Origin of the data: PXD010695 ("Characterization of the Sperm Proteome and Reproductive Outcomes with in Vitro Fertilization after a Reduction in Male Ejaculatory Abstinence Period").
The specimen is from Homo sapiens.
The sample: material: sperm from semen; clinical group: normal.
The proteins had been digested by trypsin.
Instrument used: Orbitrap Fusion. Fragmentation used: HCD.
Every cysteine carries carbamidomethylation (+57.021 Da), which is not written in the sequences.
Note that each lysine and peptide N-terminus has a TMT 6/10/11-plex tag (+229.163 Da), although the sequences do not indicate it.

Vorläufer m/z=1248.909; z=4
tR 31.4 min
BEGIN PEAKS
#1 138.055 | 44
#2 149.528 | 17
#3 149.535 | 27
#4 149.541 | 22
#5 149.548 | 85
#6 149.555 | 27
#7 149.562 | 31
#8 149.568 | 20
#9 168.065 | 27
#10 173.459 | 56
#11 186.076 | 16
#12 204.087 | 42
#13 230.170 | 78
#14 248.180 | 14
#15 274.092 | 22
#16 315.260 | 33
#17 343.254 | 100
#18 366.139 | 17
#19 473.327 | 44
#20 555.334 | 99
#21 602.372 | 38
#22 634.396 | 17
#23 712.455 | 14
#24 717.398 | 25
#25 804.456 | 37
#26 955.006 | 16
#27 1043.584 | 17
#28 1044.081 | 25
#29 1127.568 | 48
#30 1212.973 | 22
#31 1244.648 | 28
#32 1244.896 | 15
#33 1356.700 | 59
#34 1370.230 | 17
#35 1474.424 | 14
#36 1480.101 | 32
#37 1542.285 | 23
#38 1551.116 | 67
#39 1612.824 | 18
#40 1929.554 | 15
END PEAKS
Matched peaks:
tag ion 230.170
a1 315.260
b1 343.254
y2 473.327
b3 555.334
y3 602.372
internal PSAVK 712.455
y4 717.398
b11++ 804.456
b13++ 955.006
y15++ 1043.584
y15++ M+1 1044.081
b16++ 1127.568
b27+++ 1212.973
precursor-NH3++++ 1244.648
precursor-NH3++++ M+1 1244.896
y10 1356.700
y21++ 1370.230
y34+++ 1480.101
Putative peptide: IPDPSAVKPEDWDESEPAQIEDSSVVKPAGWLDDEPK - highly likely
Elemental formula: C212[13C]16H351N47[15N]4O73; Theoretical neutral mass: 4991.5739 Da; Backbone bonds with an ion: 10 of 36; Measured neutral mass: 4991.607 Da; Order taken from the database: P2-D3, P4-D11, W12-D13, E14-E16, P17-D22, S23-K27, P28-D33, P36-K37